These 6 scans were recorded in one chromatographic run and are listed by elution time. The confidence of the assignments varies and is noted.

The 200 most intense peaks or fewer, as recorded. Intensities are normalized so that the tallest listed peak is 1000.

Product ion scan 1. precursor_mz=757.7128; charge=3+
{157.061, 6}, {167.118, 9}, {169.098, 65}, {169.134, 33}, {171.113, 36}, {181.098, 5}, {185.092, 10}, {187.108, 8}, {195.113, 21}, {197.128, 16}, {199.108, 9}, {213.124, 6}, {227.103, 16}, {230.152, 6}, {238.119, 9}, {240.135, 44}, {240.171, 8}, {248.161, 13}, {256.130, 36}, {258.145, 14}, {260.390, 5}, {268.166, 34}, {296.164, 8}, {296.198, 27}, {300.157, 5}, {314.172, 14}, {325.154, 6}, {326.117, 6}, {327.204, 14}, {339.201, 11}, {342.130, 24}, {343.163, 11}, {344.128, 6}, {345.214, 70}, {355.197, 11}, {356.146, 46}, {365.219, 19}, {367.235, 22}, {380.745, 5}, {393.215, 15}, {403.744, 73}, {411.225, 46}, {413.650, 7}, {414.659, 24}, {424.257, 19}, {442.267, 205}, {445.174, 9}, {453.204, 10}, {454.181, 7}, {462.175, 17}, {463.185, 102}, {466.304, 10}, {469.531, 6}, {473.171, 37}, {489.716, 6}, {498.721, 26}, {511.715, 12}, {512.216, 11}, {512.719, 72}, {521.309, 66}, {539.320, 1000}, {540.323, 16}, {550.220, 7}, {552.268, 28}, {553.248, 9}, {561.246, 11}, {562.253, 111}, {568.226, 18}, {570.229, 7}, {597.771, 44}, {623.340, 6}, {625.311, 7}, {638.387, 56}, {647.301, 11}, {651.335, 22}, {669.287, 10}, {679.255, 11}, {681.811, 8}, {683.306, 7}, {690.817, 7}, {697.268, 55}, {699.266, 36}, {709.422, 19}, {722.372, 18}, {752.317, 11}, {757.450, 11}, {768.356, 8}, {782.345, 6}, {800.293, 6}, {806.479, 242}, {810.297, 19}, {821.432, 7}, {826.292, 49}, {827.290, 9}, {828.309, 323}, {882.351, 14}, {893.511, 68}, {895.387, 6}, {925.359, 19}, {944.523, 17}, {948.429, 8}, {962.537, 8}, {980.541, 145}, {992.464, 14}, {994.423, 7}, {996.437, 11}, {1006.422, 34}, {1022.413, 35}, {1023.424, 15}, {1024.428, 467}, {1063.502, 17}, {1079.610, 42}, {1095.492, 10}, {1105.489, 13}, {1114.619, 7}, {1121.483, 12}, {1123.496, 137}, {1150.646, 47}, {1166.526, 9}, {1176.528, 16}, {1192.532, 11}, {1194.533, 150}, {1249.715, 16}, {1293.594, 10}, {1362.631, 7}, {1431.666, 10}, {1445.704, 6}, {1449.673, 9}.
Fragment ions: 167.118 -> PP-CO internal, 169.098 -> PA internal, 169.134 -> PV-CO internal, 171.113 -> VA internal, 181.098 -> b2-CH4SO, 185.092 -> SP internal, 187.108 -> VS internal, 195.113 -> PP internal, 197.128 -> PV internal, 199.108 -> PT internal, 213.124 -> y4-NH3++, 227.103 -> EP internal, 230.152 -> y2-H2O, 238.119 -> SPA-H2O internal, 240.135 -> AVS-H2O internal, 248.161 -> y2, 256.130 -> SPA internal, 258.145 -> AVS internal, 268.166 -> PAV internal, 296.198 -> PVV internal, 327.204 -> y3-H2O, 343.163 -> SSPA internal, 345.214 -> y3, 355.197 -> SPAV internal, 356.146 -> EPE internal, 365.219 -> PAVP internal, 367.235 -> PVVA internal, 393.215 -> PPPT internal, 403.744 -> y8++, 424.257 -> y4-H2O, 442.267 -> y4, 466.304 -> PVVAV internal, 521.309 -> y5-H2O, 539.320 -> y5, 540.323 -> y5 13C, 552.268 -> PEEPV internal, 638.387 -> y6, 651.335 -> PEEPVV internal, 679.255 -> PD[Dehydrated]EPEE internal, 709.422 -> y7, 806.479 -> y8, 826.292 -> b7, 827.290 -> b7 13C, 893.511 -> y9, 962.537 -> y10-H2O, 980.541 -> y10, 994.423 -> a9, 1022.413 -> b9, 1023.424 -> b9 13C, 1079.610 -> y11, 1121.483 -> b10, 1150.646 -> y12, 1249.715 -> y13
Call: M[Oxidation]PD[Dehydrated]EPEEPVVAVSSPAVPPPTK, 0.35; alternatively M[Oxidation]PDE[Dehydrated]PEEPVVAVSSPAVPPPTK, 0.15; alternatively M[Oxidation]PDEPE[Dehydrated]EPVVAVSSPAVPPPTK, 0.15; alternatively M[Oxidation]PDEPEE[Dehydrated]PVVAVSSPAVPPPTK, 0.15; alternatively another sequence or form, 0.20
These differ only in where the modification sits.

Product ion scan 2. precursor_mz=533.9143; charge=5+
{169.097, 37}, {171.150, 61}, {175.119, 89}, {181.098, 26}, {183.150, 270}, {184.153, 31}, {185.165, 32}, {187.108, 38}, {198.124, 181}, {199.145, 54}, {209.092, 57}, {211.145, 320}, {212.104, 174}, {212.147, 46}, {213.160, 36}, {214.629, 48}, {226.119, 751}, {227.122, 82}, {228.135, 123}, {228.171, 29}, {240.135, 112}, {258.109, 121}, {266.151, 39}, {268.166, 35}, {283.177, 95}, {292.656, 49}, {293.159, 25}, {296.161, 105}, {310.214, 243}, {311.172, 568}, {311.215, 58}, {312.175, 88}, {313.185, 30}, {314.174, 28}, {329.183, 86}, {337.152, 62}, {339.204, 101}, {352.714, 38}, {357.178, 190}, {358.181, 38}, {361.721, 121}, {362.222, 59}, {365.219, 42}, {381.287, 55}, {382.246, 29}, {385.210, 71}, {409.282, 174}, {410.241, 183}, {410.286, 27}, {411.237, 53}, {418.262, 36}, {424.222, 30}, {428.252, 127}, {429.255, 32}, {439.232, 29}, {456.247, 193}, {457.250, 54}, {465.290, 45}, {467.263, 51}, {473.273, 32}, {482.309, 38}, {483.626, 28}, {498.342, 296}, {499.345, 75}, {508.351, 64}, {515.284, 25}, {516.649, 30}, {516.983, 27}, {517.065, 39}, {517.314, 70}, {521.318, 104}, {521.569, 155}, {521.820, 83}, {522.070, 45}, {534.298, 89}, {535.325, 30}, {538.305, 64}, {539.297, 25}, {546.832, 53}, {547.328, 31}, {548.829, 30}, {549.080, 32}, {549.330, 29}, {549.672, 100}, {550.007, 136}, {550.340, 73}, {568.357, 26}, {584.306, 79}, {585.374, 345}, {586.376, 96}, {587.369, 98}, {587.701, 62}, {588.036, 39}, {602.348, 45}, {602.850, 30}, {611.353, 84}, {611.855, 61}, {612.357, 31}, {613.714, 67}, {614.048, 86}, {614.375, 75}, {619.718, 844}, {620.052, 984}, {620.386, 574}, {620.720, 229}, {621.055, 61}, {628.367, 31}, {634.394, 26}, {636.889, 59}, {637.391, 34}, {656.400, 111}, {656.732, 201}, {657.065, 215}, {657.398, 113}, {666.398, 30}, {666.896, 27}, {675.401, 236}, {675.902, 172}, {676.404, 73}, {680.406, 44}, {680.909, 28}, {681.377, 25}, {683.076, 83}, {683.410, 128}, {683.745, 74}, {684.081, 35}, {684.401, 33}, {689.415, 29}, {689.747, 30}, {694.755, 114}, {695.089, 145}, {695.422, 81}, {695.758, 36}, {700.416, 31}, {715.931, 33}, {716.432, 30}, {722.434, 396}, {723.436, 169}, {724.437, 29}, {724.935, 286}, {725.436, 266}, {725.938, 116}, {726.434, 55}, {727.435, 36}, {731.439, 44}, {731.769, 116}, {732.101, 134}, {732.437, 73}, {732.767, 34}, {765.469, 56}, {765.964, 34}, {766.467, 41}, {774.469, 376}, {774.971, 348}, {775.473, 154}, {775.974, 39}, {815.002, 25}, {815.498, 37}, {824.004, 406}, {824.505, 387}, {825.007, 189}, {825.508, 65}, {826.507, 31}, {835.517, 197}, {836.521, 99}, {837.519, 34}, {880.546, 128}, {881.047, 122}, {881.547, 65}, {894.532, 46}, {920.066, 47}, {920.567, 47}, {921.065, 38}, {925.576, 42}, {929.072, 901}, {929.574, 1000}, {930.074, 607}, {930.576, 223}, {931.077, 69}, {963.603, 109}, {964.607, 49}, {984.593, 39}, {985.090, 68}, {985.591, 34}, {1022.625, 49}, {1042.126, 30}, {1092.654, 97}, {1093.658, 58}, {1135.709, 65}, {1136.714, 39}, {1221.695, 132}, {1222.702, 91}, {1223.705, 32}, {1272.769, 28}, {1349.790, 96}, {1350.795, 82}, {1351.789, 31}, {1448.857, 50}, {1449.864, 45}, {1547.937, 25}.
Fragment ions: nothing assigned
Call: no reliable match

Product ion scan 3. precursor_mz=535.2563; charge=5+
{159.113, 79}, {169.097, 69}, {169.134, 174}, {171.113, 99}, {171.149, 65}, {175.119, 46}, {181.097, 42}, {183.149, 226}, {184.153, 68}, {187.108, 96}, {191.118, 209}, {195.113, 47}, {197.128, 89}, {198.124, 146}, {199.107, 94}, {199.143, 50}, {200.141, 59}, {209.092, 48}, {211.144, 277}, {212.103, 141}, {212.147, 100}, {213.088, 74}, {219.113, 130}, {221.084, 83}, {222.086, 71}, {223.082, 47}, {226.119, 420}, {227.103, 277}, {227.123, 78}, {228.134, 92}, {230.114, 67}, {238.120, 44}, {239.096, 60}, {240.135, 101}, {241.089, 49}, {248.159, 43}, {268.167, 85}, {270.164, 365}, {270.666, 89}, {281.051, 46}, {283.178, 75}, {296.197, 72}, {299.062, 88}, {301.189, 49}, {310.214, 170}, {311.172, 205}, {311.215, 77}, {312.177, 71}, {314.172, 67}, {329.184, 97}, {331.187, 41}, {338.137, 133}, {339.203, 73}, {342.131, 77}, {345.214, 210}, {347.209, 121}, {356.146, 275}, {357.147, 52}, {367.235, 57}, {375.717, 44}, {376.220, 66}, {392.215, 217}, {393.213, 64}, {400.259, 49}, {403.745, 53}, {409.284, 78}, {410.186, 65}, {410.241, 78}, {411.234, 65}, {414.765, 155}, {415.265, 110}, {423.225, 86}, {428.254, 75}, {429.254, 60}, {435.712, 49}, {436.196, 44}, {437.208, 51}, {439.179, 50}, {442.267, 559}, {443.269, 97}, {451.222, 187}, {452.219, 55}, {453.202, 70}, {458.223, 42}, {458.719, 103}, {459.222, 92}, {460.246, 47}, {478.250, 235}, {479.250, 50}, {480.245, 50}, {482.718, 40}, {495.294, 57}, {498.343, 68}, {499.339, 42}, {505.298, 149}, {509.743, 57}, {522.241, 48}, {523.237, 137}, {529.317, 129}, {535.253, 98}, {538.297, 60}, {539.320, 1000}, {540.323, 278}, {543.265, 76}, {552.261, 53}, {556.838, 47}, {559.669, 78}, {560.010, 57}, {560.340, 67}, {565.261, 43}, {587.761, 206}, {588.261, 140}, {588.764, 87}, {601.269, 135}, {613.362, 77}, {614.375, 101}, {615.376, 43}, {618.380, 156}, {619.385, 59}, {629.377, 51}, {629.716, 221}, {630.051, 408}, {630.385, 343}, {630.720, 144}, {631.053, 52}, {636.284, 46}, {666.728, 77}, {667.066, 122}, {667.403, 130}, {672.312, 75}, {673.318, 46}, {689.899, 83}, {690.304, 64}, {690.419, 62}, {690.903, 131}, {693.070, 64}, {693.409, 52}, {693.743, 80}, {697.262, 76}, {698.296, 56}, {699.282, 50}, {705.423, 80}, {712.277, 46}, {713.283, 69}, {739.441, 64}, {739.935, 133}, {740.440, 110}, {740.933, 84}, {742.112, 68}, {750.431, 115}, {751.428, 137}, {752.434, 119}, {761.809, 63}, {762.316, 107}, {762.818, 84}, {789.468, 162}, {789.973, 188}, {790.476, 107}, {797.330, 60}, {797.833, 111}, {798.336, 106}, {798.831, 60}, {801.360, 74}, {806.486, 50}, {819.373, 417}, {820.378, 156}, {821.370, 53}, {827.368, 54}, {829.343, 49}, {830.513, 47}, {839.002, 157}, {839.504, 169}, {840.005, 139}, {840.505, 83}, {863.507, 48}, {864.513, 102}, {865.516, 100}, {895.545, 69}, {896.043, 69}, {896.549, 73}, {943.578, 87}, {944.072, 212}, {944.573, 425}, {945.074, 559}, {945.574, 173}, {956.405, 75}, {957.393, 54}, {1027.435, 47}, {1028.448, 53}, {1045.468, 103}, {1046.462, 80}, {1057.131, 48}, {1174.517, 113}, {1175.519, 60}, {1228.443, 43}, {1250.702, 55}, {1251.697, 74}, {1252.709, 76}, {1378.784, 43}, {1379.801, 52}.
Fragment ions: nothing assigned
Call: no confident match

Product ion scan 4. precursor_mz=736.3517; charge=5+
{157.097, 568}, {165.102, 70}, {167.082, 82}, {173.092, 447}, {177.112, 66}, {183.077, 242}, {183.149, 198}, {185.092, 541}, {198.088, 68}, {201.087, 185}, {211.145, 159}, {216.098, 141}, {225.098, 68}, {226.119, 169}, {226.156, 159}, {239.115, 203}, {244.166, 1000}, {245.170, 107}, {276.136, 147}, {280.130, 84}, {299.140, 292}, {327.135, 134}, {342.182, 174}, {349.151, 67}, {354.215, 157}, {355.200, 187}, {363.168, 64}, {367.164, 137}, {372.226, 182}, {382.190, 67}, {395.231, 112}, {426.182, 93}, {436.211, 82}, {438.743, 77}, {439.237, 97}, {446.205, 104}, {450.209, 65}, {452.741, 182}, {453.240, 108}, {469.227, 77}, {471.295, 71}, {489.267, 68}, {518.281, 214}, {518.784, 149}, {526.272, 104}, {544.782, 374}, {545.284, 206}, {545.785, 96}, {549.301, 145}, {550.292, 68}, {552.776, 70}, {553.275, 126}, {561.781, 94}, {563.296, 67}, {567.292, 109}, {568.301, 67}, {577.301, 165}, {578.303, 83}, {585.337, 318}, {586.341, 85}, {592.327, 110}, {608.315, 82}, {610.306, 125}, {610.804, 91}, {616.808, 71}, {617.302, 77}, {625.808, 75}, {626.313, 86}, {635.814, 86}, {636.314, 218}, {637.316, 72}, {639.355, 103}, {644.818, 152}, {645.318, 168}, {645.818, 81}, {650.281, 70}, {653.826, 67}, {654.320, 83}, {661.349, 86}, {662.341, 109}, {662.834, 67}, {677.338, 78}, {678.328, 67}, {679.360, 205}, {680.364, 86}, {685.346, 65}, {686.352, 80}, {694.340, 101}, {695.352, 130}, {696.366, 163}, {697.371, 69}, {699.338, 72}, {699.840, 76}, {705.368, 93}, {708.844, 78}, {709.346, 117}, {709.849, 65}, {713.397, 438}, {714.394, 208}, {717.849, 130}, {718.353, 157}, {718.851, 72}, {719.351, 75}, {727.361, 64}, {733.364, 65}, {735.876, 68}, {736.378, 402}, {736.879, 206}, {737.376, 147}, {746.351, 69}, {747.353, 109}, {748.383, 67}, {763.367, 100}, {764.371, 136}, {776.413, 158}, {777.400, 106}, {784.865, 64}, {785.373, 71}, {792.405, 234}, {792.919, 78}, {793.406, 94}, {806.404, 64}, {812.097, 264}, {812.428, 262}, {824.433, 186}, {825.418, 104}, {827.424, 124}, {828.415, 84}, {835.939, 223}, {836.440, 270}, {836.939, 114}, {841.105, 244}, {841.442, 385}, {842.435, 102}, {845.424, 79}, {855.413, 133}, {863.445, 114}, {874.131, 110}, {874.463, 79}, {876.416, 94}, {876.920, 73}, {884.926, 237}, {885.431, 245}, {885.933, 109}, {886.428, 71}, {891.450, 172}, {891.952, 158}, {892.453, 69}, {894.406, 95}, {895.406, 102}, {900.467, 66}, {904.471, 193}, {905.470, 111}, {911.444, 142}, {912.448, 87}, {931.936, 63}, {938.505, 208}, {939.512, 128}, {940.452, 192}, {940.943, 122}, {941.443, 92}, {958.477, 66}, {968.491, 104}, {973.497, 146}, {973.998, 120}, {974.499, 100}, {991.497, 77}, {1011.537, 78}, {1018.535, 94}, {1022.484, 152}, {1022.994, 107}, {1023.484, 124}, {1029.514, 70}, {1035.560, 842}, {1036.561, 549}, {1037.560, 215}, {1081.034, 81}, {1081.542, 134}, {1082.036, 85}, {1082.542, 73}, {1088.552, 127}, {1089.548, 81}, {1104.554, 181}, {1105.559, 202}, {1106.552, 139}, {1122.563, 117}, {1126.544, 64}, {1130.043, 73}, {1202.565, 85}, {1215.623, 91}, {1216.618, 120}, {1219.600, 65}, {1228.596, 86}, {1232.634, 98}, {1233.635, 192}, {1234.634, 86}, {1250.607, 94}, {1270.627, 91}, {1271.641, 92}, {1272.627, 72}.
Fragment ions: 173.092 -> a2, 183.077 -> b2-H2O, 201.087 -> b2, 226.156 -> y2-H2O, 244.166 -> y2, 245.170 -> y2 13C, 280.130 -> b3-H2O, 342.182 -> PLM internal, 354.215 -> y3-H2O, 355.200 -> y3-NH3, 363.168 -> SQF internal, 367.164 -> b4-H2O, 372.226 -> y3, 382.190 -> MIH internal, 395.231 -> PSPL internal, 450.209 -> HSPQ internal, 469.227 -> MIHS internal, 471.295 -> y4, 518.281 -> y9++, 518.784 -> y9++ 13C, 526.272 -> PSPLM internal, 567.292 -> PQQNV internal, 577.301 -> b6-H2O, 578.303 -> b6-H2O 13C, 585.337 -> y5, 586.341 -> y5 13C, 592.327 -> PLMIH internal, 635.814 -> b12-H2O++, 636.314 -> b12-NH3++, 639.355 -> PSPLMI internal, 644.818 -> b12++, 645.318 -> b12++ 13C, 645.818 -> b12++ 13C2, 679.360 -> PLMIHS internal, 680.364 -> PLMIHS internal 13C, 685.346 -> y12-H3PO4++, 695.352 -> PQQNVQ internal, 696.366 -> y6-NH3, 697.371 -> y6-NH3 13C, 713.397 -> y6, 714.394 -> y6 13C, 784.865 -> y13++, 785.373 -> y13++ 13C, 824.433 -> y7-NH3, 835.939 -> y15-H3PO4++, 836.440 -> y15-H3PO4++ 13C, 836.939 -> y15-H3PO4++ 13C2, 876.416 -> y15-NH3++, 876.920 -> y15-NH3++ 13C, 884.926 -> y15++, 885.431 -> y15++ 13C, 885.933 -> y15++ 13C2, 886.428 -> y15++ 13C3, 938.505 -> y8, 939.512 -> y8 13C, 940.452 -> y16-NH3++, 958.477 -> b9-H2O, 973.497 -> y17-H3PO4++, 973.998 -> y17-H3PO4++ 13C, 974.499 -> y17-H3PO4++ 13C2, 1018.535 -> y9-NH3, 1022.484 -> y17++, 1022.994 -> y17++ 13C, 1035.560 -> y9, 1036.561 -> y9 13C, 1037.560 -> y9 13C2, 1081.034 -> y19-H3PO4++, 1081.542 -> y19-H3PO4++ 13C, 1082.036 -> y19-H3PO4++ 13C2, 1082.542 -> y19-H3PO4++ 13C3, 1130.043 -> y19++, 1202.565 -> y10, 1232.634 -> y11-H3PO4, 1270.627 -> b12-H2O, 1271.641 -> b12-H2O 13C
Call: EAPSPLMIHSPQMSQFQSLTHQS[Phospho]PPQQNVQPK, 0.70; alternatively EAPSPLMIHSPQMSQFQS[Phospho]LTHQSPPQQNVQPK, 0.10; alternatively another sequence or form, 0.20
These differ only in where the modification sits.

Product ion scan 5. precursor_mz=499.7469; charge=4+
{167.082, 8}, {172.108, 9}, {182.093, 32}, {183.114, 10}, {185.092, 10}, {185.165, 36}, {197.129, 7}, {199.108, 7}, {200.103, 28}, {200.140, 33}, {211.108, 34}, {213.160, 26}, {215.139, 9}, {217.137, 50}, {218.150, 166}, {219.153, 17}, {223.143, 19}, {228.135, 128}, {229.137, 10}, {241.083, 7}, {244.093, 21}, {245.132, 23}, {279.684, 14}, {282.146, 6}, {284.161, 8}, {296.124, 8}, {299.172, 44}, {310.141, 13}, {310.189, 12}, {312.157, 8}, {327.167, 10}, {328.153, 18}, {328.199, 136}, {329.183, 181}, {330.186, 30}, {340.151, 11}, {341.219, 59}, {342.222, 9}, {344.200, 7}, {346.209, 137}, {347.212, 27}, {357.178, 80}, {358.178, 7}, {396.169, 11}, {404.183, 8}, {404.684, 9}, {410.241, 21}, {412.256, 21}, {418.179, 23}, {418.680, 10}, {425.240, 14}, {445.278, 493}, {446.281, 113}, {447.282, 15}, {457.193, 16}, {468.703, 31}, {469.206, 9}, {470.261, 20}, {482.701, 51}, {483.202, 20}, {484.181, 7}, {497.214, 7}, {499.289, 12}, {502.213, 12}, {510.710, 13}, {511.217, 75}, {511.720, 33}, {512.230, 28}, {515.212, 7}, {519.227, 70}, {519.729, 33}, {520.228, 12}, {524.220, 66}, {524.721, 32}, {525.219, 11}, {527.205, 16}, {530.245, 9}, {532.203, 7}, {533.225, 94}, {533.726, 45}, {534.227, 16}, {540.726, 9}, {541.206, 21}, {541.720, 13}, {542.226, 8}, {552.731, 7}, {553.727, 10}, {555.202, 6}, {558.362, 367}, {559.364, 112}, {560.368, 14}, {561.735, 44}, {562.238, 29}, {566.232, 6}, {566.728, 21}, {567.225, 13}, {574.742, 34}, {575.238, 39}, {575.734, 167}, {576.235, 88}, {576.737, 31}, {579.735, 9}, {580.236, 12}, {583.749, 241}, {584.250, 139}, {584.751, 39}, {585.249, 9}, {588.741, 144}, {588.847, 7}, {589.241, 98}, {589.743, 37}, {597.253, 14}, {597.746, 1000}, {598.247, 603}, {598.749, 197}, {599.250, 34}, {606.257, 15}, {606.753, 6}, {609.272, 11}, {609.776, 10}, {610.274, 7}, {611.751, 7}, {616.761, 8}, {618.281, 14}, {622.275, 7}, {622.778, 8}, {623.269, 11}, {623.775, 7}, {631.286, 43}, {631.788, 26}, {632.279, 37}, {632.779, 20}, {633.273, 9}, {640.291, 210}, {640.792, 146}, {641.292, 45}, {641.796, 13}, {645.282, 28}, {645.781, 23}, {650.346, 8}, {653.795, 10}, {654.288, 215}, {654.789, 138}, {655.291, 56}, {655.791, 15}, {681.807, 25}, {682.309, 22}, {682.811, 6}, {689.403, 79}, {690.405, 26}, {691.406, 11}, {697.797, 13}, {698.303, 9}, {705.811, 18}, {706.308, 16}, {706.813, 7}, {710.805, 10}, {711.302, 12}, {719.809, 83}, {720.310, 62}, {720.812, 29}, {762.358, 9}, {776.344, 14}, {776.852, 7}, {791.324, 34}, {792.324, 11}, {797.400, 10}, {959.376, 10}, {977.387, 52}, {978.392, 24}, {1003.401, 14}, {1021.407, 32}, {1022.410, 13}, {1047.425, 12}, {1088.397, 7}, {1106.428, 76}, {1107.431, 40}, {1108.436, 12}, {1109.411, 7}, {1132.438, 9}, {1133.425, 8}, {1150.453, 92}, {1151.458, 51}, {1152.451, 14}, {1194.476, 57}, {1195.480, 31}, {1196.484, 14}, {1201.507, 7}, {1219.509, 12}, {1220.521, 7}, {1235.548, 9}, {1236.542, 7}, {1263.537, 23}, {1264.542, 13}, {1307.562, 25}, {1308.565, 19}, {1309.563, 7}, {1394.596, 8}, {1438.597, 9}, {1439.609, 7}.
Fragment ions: 200.140 -> a2, 211.108 -> b2-NH3, 218.150 -> y2, 219.153 -> y2 13C, 223.143 -> y4++, 228.135 -> b2, 229.137 -> b2 13C, 279.684 -> y5++, 299.172 -> VQA internal, 328.199 -> y3-H2O, 329.183 -> a3, 330.186 -> a3 13C, 340.151 -> b3-NH3, 341.219 -> IVQ internal, 342.222 -> IVQ internal 13C, 344.200 -> MIV internal, 346.209 -> y3, 347.212 -> y3 13C, 357.178 -> b3, 358.178 -> b3 13C, 412.256 -> IVQA internal, 445.278 -> y4, 446.281 -> y4 13C, 447.282 -> y4 13C2, 470.261 -> b4, 558.362 -> y5, 559.364 -> y5 13C, 560.368 -> y5 13C2, 650.346 -> b6-H2O, 689.403 -> y6, 690.405 -> y6 13C, 691.406 -> y6 13C2, 1047.425 -> b9-H2O, 1194.476 -> b10, 1195.480 -> b10 13C, 1196.484 -> b10 13C2, 1307.562 -> b11, 1308.565 -> b11 13C, 1309.563 -> b11 13C2
Call: INELPTEETEIMIVQAK with a calcium ion in place of two protons (+37.947 Da); the site is not settled, 0.90

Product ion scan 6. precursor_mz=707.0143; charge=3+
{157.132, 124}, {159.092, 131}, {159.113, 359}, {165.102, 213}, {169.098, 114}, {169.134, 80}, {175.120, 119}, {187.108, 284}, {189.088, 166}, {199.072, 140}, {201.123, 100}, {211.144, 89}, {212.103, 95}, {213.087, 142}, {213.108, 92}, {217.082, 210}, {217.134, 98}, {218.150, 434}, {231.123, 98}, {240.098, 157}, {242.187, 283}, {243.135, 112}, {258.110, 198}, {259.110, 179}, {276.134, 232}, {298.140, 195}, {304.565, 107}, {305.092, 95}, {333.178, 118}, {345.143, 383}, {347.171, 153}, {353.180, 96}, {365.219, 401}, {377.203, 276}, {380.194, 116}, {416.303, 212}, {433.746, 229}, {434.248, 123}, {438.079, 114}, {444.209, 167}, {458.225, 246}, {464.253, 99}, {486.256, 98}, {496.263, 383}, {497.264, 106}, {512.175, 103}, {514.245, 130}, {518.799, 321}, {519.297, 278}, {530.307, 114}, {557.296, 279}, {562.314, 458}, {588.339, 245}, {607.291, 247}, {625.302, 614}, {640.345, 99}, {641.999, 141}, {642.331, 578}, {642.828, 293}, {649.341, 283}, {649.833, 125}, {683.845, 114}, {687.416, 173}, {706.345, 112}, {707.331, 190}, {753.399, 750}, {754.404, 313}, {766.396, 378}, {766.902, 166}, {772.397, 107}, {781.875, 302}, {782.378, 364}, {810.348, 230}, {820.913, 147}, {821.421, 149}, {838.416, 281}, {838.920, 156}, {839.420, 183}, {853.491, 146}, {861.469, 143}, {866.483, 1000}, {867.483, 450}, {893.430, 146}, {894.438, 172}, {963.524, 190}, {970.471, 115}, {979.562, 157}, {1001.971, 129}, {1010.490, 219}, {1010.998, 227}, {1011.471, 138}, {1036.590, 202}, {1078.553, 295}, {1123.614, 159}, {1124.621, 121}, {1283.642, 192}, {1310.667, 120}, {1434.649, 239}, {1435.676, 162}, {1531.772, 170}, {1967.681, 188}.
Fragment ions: 159.113 -> a2, 169.098 -> b2-H2O, 187.108 -> b2, 189.088 -> SE-CO internal, 199.072 -> SE-H2O internal, 201.123 -> y2-NH3, 217.082 -> SE internal, 218.150 -> y2, 240.098 -> EQ-H2O internal, 242.187 -> LK internal, 258.110 -> EQ internal, 298.140 -> b3-H2O, 305.092 -> C[Carbamidomethyl]SG internal, 345.143 -> SEQ internal, 365.219 -> y3, 377.203 -> y6++, 433.746 -> y7++, 434.248 -> y7++ 13C, 444.209 -> b4, 458.225 -> SEQL internal, 496.263 -> y4, 497.264 -> y4 13C, 518.799 -> y9++, 519.297 -> y9++ 13C, 557.296 -> b5, 562.314 -> y10++, 607.291 -> y5-H2O, 625.302 -> y5, 642.331 -> y11++, 642.828 -> y11++ 13C, 753.399 -> y6, 754.404 -> y6 13C, 781.875 -> y13++, 782.378 -> y13++ 13C, 838.416 -> y14++, 838.920 -> y14++ 13C, 839.420 -> y14++ 13C2, 866.483 -> y7, 867.483 -> y7 13C, 893.430 -> y15-H2O++, 979.562 -> y8, 1001.971 -> y17-NH3++, 1010.490 -> y17++, 1010.998 -> y17++ 13C, 1036.590 -> y9, 1123.614 -> y10, 1124.621 -> y10 13C, 1283.642 -> y11, 1434.649 -> y12
Call: VSEQLKC[Trioxidation]C[Carbamidomethyl]SGILKEMFAK, 0.90
Molecular formula: C89H151N23O30S3; Precursor mass error: +2.4 ppm

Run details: organism=Homo sapiens. Proteolysis: trypsin. The measurements used Orbitrap Fusion Lumos as the mass spectrometer and HCD for fragmentation.